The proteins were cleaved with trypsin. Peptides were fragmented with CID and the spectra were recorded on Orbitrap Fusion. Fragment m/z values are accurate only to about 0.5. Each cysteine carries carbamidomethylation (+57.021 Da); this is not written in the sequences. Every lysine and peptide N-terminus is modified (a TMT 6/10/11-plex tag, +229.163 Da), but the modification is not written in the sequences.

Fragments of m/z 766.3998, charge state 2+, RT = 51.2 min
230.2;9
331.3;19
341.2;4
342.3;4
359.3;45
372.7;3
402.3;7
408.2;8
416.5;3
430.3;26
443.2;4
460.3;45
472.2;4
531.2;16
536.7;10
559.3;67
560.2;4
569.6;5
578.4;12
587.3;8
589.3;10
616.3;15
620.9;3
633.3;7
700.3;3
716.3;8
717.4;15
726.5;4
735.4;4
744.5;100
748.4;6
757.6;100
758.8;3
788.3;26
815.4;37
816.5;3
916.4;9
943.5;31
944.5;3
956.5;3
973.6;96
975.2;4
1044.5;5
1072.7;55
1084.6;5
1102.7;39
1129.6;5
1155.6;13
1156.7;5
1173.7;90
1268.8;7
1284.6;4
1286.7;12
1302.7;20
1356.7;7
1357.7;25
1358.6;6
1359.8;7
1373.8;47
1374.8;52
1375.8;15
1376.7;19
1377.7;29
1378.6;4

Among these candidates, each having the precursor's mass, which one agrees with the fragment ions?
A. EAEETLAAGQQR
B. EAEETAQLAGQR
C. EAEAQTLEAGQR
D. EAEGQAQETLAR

Best fit: D

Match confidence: 99%
Ions assigned:
y4	460.3
y5	589.3
y6	717.4
y7	788.3
y8	916.4
y9	973.6
y10	1102.7
y11	1173.7
b2	430.3
b3	559.3
b4	616.3
b5	744.5
b6	815.4
b7	943.5
b8	1072.7
b10	1286.7
b11	1357.7
y3-H2O	341.2
y4-NH3	443.2
y6-NH3	700.3
y9-NH3	956.5
y10-H2O	1084.6
y11-H2O^2	578.4
b5-H2O	726.5
b10-H2O	1268.8
a1	331.3
a2	402.3
a3	531.2
a5	716.3
a8	1044.5
y3 or b1	359.3
b9-H2O or y11-H2O	1155.6
precursor-H2O^2	757.6
b3 13C	560.2
b6 13C	816.5
b7 13C	944.5
b11 13C	1358.6